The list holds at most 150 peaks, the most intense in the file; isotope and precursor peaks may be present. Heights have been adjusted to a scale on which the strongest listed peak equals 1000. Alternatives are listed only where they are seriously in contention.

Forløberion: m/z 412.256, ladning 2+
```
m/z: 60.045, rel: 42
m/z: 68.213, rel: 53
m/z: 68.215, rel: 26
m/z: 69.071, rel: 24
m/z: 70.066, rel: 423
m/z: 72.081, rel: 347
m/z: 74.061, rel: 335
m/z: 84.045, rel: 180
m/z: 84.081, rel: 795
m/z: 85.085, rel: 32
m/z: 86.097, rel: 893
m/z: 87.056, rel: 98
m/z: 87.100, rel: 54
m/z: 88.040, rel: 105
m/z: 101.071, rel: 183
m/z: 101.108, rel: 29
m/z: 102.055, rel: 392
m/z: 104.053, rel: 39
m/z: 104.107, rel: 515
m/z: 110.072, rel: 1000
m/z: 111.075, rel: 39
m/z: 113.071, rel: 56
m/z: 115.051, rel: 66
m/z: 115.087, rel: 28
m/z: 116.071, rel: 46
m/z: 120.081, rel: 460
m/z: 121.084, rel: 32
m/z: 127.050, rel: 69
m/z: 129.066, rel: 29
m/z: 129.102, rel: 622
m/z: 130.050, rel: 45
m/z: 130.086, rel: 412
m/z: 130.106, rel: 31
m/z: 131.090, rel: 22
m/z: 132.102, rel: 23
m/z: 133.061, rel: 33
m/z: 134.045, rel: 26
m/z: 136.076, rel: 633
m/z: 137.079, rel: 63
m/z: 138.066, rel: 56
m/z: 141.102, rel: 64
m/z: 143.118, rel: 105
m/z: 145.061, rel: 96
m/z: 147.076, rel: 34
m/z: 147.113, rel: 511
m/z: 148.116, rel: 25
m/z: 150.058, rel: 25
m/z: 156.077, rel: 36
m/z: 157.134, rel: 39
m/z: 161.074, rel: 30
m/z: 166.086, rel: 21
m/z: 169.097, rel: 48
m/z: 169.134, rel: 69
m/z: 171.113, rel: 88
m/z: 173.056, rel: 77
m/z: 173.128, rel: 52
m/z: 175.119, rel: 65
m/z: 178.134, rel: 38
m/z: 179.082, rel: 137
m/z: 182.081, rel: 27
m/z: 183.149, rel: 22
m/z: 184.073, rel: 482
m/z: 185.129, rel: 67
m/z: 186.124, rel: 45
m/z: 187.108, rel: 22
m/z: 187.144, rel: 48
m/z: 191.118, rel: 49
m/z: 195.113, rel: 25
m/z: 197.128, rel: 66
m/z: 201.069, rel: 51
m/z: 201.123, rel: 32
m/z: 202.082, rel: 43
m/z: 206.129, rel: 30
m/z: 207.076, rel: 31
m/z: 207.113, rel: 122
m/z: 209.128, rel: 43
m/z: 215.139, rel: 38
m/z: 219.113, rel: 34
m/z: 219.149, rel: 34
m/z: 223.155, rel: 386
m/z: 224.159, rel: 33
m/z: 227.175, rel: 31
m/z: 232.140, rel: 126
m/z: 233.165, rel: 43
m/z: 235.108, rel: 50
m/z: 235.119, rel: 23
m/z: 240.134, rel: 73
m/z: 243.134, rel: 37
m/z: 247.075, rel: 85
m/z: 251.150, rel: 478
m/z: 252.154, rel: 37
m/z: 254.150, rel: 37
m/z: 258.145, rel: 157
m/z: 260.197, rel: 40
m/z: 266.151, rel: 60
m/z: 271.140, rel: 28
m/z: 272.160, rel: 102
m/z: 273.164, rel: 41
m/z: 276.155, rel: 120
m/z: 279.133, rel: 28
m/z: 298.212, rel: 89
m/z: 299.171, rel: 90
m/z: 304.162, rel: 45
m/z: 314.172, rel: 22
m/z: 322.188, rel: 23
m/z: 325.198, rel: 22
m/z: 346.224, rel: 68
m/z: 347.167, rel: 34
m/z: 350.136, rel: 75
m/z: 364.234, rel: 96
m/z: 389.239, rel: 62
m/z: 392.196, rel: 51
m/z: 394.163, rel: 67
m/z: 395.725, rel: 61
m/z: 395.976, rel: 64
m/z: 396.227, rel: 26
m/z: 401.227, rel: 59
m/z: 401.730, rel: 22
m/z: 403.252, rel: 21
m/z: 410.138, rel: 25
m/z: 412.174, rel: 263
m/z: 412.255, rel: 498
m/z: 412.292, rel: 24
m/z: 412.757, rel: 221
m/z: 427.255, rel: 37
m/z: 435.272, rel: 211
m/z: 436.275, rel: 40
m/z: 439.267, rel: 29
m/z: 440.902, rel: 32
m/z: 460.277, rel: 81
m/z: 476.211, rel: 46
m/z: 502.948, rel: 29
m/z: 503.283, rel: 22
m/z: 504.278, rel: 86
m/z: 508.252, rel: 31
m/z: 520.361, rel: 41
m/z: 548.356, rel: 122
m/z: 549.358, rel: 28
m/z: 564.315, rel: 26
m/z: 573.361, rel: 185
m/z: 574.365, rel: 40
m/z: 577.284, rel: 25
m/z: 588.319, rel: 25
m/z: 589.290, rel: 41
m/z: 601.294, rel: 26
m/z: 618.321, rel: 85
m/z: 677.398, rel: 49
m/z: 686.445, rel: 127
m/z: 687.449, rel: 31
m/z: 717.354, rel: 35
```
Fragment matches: imm. E-18 84.045, imm. K-17 84.081, imm. K-17 13C 85.085, imm. L/I 86.097, imm. L/I 13C 87.100, imm. K 101.108, imm. E 102.055, imm. H 110.072, imm. H 13C 111.075, y1-18 129.102, y1-17 130.086, y1-18 13C 130.106, y1-17 13C 131.090, y1 147.113, y1 13C 148.116, a2 223.155, a2 13C 224.159, b2 251.150, b2 13C 252.154, y2-18 258.145, y2 276.155, int. LIA 298.212, int. ALE 314.172, b3-18 346.224, b3 364.234, y3 389.239, p-18^2 403.252, p^2 412.255, p^2 13C 412.757, int. IALE 427.255, b4 435.272, b4 13C 436.275, y4 460.277, a5 520.361, b5 548.356, b5 13C 549.358, y5 573.361, y5 13C 574.365, b6 677.398, y6 686.445, y6 13C 687.449
Possible peptides:
  HLIALEK, probability 0.99
PTMs: none
Backbone bonds with an ion: 6 of 6
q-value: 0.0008
Source protein: Probable arginine kinase F46H5.3 (F46H5.3, Q10454)
Protein positions: 388-394
Organism: Caenorhabditis elegans
Measured neutral mass: 822.497 Da
Cleavage: one end was not made by the enzyme

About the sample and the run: Organism: Caenorhabditis elegans. Conditions of this sample: material: whole worms; genotype: wild type; time: day 5 of adulthood; extract: diGly (K-ε-GG) peptide enrichment; treatment: vector RNAi (control). Digestion was done with trypsin. Fragmentation: HCD; instrument: Q Exactive HF.